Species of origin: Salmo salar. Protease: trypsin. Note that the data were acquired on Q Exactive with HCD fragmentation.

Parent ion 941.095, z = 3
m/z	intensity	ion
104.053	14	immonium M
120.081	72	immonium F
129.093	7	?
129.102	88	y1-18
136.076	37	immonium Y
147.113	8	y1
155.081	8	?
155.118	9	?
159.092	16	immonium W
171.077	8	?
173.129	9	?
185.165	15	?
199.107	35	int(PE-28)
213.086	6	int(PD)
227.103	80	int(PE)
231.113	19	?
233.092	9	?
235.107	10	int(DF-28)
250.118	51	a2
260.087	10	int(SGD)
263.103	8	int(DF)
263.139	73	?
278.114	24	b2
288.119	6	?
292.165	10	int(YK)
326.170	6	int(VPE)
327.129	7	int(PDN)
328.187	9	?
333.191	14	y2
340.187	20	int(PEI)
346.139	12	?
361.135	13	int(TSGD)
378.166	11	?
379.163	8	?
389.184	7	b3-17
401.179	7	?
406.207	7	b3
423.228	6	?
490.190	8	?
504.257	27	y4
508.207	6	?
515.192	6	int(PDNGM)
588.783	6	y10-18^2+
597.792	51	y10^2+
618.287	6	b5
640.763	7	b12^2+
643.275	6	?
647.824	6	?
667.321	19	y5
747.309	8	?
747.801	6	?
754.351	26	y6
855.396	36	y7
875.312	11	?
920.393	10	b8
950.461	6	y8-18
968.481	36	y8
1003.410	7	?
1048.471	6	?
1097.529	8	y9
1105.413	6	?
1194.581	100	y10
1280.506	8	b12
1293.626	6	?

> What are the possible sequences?
NYKPDNGMTSGDFTVPEITSYGNWK, probability 0.99

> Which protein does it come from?
Complement C3 isoform X1 (LOC106564830, A0A1S3L7F1), residues 181 to 205.